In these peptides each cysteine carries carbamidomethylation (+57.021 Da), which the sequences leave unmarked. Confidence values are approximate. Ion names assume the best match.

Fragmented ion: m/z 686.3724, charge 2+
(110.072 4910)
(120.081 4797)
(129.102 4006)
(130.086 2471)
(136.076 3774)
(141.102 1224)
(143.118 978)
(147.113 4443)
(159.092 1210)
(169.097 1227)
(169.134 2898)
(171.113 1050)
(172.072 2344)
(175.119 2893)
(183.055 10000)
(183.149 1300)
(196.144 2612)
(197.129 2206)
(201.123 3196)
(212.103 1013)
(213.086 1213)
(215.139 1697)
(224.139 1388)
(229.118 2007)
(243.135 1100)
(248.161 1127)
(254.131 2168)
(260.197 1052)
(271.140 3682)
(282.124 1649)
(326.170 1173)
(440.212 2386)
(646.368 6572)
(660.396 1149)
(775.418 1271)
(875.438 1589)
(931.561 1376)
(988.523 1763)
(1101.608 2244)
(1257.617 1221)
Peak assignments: [(175.119, "y1"), (646.368, "y6"), (875.438, "y8"), (988.523, "y9"), (1101.608, "y10"), (172.072, "b2"), (271.140, "b3"), (326.170, "int(DPL)"), (440.212, "int(INDP)"), (120.081, "immonium F")]
Top hit: NGVIINDPLGFGR
Confidence: 0.99
PTMs: none; Elemental formula: C61H98N18O18; Bonds covered: 6 of 12; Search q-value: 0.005; Residues whose order the peaks leave open: N1-G2, N6-D7, P8-G12

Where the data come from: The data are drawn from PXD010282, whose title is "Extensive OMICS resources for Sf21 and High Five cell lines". Species in the dataset: Spodoptera frugiperda and Trichoplusia ni. Conditions of this sample: strain: Sf21; material: cells; extract: tryptic peptides, high pH reversed-phase prefractionated; method: MaxQuant Andromeda peak list, HCD FTMS. The proteins underwent trypsin digestion. Fragments with a clear isotope pattern were recalculated as singly charged ions.